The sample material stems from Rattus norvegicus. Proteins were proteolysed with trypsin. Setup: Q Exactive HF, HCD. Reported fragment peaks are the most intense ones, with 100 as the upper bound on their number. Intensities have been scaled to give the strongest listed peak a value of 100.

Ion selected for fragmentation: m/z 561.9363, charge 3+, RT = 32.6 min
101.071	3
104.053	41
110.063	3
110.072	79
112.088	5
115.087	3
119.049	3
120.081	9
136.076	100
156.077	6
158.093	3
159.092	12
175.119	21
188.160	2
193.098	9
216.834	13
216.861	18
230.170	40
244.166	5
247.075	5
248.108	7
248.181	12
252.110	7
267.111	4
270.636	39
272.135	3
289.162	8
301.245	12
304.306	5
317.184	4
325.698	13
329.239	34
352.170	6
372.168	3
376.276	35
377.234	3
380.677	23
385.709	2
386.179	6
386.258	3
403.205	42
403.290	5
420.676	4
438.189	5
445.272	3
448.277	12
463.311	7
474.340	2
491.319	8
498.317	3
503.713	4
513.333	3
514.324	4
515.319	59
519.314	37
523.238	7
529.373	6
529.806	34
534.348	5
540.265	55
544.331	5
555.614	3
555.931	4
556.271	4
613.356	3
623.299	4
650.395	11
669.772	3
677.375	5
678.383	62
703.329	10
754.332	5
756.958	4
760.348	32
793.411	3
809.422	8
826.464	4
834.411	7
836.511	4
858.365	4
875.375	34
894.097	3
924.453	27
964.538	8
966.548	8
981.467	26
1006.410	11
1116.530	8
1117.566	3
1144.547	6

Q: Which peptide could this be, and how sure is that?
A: [TMT6plex]-VWYMDGYHNNR
Chance of being right: 0.99
Other contenders: none in contention

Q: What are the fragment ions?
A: y1 175.119 | y2 289.162 | y3 403.205 | y4 540.265 | y4++ 270.636 | y5 703.329 | y5++ 352.170 | y6 760.348 | y6++ 380.677 | y7 875.375 | y7++ 438.189 | y8 1006.410 | y8++ 503.713 | b1 329.239 | b2 515.319 | b3 678.383 | b4 809.422 | b5 924.453 | b6 981.467 | b7 1144.547 | y1-NH3 158.093 | y2-NH3 272.135 | y3-NH3 386.179 | y4-NH3 523.238 | y6-NH3++ 372.168 | y10-NH3++ 669.772 | a1 301.245 | a3 650.395 | precursor-H2O+++ 555.931 | internal-MD 247.075 | internal-HN 252.110 | immonium M 104.053 | immonium H 110.072 | immonium R-NH3 112.088 | immonium Y 136.076 | immonium W 159.092 | tag ion 230.170

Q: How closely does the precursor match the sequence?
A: Error +2.6 ppm vs. calculated m/z 561.9348.